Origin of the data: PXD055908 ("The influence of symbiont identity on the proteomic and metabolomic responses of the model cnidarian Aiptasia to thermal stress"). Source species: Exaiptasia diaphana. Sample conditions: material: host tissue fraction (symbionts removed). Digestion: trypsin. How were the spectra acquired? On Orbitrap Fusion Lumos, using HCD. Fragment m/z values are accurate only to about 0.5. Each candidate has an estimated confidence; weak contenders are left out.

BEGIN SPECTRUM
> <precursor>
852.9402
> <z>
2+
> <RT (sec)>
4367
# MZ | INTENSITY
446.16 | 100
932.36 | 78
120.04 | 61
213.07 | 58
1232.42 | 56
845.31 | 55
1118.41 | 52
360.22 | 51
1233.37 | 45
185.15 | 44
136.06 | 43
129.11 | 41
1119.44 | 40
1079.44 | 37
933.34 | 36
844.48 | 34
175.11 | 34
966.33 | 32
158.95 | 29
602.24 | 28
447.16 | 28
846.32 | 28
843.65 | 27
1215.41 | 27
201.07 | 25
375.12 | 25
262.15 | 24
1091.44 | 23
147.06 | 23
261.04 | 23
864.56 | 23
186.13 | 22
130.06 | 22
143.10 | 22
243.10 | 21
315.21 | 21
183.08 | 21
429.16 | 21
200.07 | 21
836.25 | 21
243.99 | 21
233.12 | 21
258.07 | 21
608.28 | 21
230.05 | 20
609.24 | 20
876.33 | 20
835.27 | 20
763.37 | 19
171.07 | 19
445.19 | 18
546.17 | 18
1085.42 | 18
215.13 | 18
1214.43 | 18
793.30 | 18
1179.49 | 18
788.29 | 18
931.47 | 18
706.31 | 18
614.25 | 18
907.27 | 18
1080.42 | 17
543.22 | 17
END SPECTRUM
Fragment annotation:
175.11 y1+ +R
262.15 y2+ +S
446.16 y4+ +PS
602.24 y6+ +GV
788.29 y7+ +E(cam)
845.31 y8+ +G
932.36 y9+ +S
1118.41 y10+ +W
1232.42 y11+ +N
213.07 b2+ +IV
360.22 b3+ +F
429.16 y4-NH3+
1214.43 y11-H2O+
1215.41 y11-NH3+
1085.42 b9-H2O+
185.15 a2+
445.19 a4+
120.04 imm F
158.95 imm W
447.16 y4+ iso1
846.32 y8+ iso1
933.34 y9+ iso1
1119.44 y10+ iso1
1233.37 y11+ iso1
Best hit: IVFINWSGE(cam)GVPSSR (confidence 75%) / something unlisted (confidence 25%)
Precursor neutral mass: 1703.866 Da